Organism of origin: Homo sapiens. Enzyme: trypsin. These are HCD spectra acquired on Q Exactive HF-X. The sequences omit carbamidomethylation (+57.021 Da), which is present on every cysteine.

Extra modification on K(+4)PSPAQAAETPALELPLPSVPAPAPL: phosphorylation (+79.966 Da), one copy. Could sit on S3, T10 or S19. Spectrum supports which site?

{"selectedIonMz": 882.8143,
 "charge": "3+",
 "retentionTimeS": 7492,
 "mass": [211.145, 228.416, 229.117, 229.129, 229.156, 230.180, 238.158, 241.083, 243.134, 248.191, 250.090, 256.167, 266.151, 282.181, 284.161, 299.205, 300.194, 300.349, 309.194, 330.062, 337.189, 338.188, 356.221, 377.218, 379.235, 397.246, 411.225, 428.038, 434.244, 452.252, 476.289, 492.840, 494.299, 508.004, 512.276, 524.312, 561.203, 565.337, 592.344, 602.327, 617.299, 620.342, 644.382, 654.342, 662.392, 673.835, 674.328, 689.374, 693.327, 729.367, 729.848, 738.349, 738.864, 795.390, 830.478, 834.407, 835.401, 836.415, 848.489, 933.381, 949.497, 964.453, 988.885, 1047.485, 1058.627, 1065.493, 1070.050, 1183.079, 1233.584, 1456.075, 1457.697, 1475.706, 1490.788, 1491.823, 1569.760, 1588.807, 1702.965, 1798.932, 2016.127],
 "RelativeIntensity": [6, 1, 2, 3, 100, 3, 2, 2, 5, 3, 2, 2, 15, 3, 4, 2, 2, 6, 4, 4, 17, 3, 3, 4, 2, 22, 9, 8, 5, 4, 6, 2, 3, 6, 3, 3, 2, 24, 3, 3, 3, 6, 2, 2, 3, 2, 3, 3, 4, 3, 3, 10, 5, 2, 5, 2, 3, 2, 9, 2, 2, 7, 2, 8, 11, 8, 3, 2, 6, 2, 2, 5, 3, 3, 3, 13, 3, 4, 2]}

Agreement with b6 at 693.327, b8 at 835.401 and b9 at 964.453 is found for S3 but not for T10. The observation of b14++ at 738.349, y11 at 1058.627 and b15 at 1588.807 is consistent with S3 and inconsistent with S19. The peptide is K(+4)PS(ph)PAQAAETPALELPLPSVPAPAPL; the site is S3.

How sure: probable, 90%
What each peak is:
mz,ion
211.145,y2-H2O
229.156,y2
230.180,b2
243.134,internal LE
266.151,internal PAP
282.181,y3-H2O
284.161,internal PSV
299.205,b3-H3PO4
300.194,y3
337.189,internal PAPA
356.221,internal LEL
379.235,y4-H2O
397.246,y4
411.225,internal PALE
434.244,internal PAPAP
452.252,internal PSVPA
494.299,internal PLPSV
524.312,internal PALEL
565.337,y6
617.299,b12++
673.835,b13++
689.374,b14-H3PO4++
693.327,b6
729.848,b14-NH3++
738.349,b14++
830.478,y9-H2O
835.401,b8
848.489,y9
964.453,b9
1047.485,b10-H2O
1058.627,y11
1065.493,b10
1233.584,b12
1457.697,b14-H2O
1475.706,b14
1588.807,b15
1798.932,b17